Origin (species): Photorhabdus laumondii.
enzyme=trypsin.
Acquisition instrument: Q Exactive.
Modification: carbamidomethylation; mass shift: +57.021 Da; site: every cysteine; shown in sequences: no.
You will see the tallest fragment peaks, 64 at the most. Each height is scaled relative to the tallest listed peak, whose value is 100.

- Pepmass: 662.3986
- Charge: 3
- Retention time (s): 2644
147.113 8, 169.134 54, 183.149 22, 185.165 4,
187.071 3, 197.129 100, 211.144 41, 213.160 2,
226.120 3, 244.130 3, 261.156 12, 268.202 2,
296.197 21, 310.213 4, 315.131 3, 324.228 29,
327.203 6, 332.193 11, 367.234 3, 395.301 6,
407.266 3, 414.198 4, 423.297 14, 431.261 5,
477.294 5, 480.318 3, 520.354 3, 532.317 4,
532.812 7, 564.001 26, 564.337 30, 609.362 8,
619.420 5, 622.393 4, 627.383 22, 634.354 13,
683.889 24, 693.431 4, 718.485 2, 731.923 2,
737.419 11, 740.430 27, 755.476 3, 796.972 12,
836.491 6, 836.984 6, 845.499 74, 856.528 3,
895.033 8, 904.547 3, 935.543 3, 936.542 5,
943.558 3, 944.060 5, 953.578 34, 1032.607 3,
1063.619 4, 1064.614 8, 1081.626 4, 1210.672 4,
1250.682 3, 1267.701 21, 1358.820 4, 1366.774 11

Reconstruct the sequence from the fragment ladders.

Since the precursor at m/z 662.3986 has charge 3+, its neutral mass is 1984.174 Da.

y ions in order from the C-terminus, measured from water plus a proton (19.018):
y1 147.113: +128.095 = K
y2 261.156: +114.043 = N
y3 332.193: +71.037 = A
y4 431.261: +99.068 = V
y6 627.383: +196.122 = tentatively P + V, order unknown
y7 755.476: +128.093 = K
y8 856.528: +101.052 = T
y9 953.578: +97.050 = P
y11 1210.672: +257.094 = tentatively C(+57.02) + P, or E + Q, order unknown
y12 1267.701: +57.029 = G
y13 1366.774: +99.073 = V
Delta mass, final y ion to intact peptide (MH+): 618.41 = an unread stretch

Stepping through the b ions from the N-terminus, beginning from a proton (1.007):
b2 197.129: +196.122 = tentatively P + V, order unknown
b3 296.197: +99.068 = V
b? 619.420: +323.223 = an unread stretch
b? 718.485: +99.065 = V
b? 904.547: +186.062 = tentatively W, or A + D, or E + G, order unknown
b? 1032.607: +128.060 = Q

From b 904.547, y 1210.672 and the neutral mass: 129.03 = E

So far the sequence reads [196.122 Da]V[323.223 Da]VGEQPTK[196.122 Da]VANK, with masses in place of the unread parts.

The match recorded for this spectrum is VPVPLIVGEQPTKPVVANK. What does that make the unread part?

- VP: calculated 196.121, observed 196.122
- PLI: calculated 323.221, observed 323.223
- PV: calculated 196.121, observed 196.122
Whole peptide: calculated 1984.172 Da, measured 1984.174.

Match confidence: 0.99
Peak labels: 147.113 (y1), 169.134 (a2), 183.149 (internal-PL-CO), 185.165 (internal-IV-CO), 187.071 (internal-GE), 197.129 (b2), 211.144 (internal-PL), 213.160 (internal-IV), 226.120 (internal-QP), 244.130 (y2-NH3), 261.156 (y2), 268.202 (a3), 296.197 (b3), 310.213 (internal-VPL), 315.131 (internal-GEQ), 324.228 (internal-PLI), 327.203 (internal-PTK), 332.193 (y3), 367.234 (internal-PVVA), 407.266 (internal-PVPL), 414.198 (internal-VGEQ), 423.297 (internal-VPLI), 431.261 (y4), 477.294 (y9^2), 480.318 (internal-PLIVG), 520.354 (internal-PVPLI), 532.317 (y10-H2O^2), 532.812 (y10-NH3^2), 564.001 (y16^3), 564.337 (y16^3 isotope), 609.362 (internal-PLIVGE), 619.420 (b6), 622.393 (internal-PTKPVV), 627.383 (y6), 634.354 (y12^2), 683.889 (y13^2), 718.485 (b7), 731.923 (y14-NH3^2), 740.430 (y14^2), 755.476 (y7), 796.972 (y15^2), 836.491 (y16-H2O^2), 836.984 (y16-NH3^2), 845.499 (y16^2), 856.528 (y8), 895.033 (y17^2), 904.547 (b9), 943.558 (y18^2), 944.060 (y18^2 isotope), 953.578 (y9), 1032.607 (b10), 1063.619 (y10-H2O), 1064.614 (y10-NH3), 1210.672 (y11), 1250.682 (y12-NH3), 1267.701 (y12), 1366.774 (y13)